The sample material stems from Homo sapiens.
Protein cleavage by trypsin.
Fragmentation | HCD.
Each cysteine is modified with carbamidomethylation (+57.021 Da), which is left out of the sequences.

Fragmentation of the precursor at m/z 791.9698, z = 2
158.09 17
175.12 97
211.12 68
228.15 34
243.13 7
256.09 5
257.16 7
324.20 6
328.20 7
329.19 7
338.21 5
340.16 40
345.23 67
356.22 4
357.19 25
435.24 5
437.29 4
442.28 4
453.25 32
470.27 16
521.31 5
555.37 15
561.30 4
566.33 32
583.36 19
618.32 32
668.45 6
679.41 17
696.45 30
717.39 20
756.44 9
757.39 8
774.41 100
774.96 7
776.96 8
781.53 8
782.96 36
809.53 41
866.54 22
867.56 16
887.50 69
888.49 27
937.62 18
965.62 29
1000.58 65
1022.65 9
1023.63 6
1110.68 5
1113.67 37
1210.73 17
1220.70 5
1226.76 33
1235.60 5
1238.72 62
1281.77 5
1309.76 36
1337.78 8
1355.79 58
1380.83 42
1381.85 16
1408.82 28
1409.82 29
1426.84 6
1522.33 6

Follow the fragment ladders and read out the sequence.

The neutral mass of the precursor (m/z 791.9698, 2+) is 1581.925 Da.

y series read C-terminus first; origin at water plus a proton (19.018):
y1 175.12: +156.10 = R
y3 345.23: +170.11 = a gap that fits A + V, or G + L/I (order open)
y5 561.30: +216.07 = a gap that fits D + T, or E + S (order open)
y6 618.32: +57.02 = G
y7 717.39: +99.07 = V
y8 774.41: +57.02 = G
y9 887.50: +113.09 = L/I
y10 1000.58: +113.08 = L/I
y11 1113.67: +113.09 = L/I
y12 1226.76: +113.09 = L/I
y13 1355.79: +129.03 = E
Going from the last y ion to the whole peptide (MH+): 227.14 = a gap that fits A + R, or L/I + N, or Q + V (order open)

b series (read from the N-terminus; start 1.007, a proton):
b2 228.15: +227.14 = a gap that fits A + R, or L/I + N, or Q + V (order open)
b3 357.19: +129.04 = E
b4 470.27: +113.08 = L/I
b5 583.36: +113.09 = L/I
b6 696.45: +113.09 = L/I
b7 809.53: +113.08 = L/I
b8 866.54: +57.01 = G
b9 965.62: +99.08 = V
b10 1022.65: +57.03 = G
b12 1238.72: +216.07 = a gap that fits D + T, or E + S (order open)
b13 1309.76: +71.04 = A
b14 1408.82: +99.06 = V
Step from the last b ion to MH+ less water: 156.10 = R

Result: (227.14 Da)ELLLLGVG(216.07 Da)AVR, incomplete where a mass is shown. Mass does not tell L from I, so L stands for either.

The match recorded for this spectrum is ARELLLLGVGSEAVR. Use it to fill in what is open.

AR accounts for the 227.14 gap (calc. 227.138).
SE accounts for the 216.07 gap (calc. 216.075).
The peptide's calculated mass is 1581.920 Da.

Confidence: 99%
Fragment matches:
y8: 774.41
y1: 175.12
y9: 887.50
b2-17: 211.12
y3: 345.23
y10: 1000.58
b12: 1238.72
y13: 1355.79
a14: 1380.83
b7: 809.53
b3-17: 340.16
y11: 1113.67
b13: 1309.76
precursor-18^2+: 782.96
b2: 228.15
y12: 1226.76
b4-17: 453.25
y6: 618.32
b5-17: 566.33
b6: 696.45
b14 M+1: 1409.82
b9: 965.62
b14: 1408.82
b3: 357.19
b8: 866.54
y7: 717.39
b5: 583.36
a9: 937.62
b6-17: 679.41
y1-17: 158.09
b4: 470.27
a5: 555.37
y14^2+: 756.44
b10: 1022.65
a7: 781.53
y13-18: 1337.78
y8-17: 757.39
a3: 329.19
y2-17: 257.16
y3-17: 328.20
int EL: 243.13
a6: 668.45
b12-18: 1220.70
int ELL-18: 338.21
int ELL: 356.22
y5: 561.30
a4: 442.28